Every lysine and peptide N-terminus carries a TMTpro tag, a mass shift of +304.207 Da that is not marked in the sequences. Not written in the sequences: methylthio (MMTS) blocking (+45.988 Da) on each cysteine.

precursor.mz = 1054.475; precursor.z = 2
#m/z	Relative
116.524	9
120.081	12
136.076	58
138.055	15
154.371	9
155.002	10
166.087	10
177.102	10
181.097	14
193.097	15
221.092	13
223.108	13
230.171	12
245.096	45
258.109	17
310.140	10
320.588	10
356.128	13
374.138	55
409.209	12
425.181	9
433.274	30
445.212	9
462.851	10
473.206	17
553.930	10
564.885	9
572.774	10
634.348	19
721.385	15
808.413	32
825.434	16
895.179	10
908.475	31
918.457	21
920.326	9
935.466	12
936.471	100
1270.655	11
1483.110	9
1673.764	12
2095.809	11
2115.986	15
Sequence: QGSGSSQPM(ox)EVQEGYGF (90%)
Modifications: oxidation on M9 | Elemental formula: C83[13C]7H135N21[15N]2O33S | Calculated monoisotopic mass: 2106.9489 Da | Backbone bonds with an ion: 7 of 16 | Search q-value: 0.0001 | Protein: Transcription intermediary factor 1-beta (TRIM28, Q13263) | Species: Homo sapiens | Termini: one end was not made by the enzyme
Fragment assignments: 166.087 [y1], 223.108 [y2], 433.274 [b1], 634.348 [b4], 721.385 [b5], 808.413 [b6], 936.471 [b7], 425.181 [y4-H2O], 918.457 [b7-H2O], 908.475 [a7], 356.128 [internal PM(ox)E-H2O], 374.138 [internal PM(ox)E], 473.206 [internal PM(ox)EV], 120.081 [imm F], 136.076 [imm Y]

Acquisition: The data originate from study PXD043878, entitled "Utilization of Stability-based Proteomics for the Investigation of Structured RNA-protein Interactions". Organism: Homo sapiens. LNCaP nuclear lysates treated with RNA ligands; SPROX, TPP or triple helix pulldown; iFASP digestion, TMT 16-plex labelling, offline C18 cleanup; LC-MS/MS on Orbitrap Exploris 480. Experimental condition: strain: LNCaP; material: nuclear lysate. Proteins were proteolysed with trypsin. Instrument: Orbitrap Exploris 480 (fragmentation by HCD).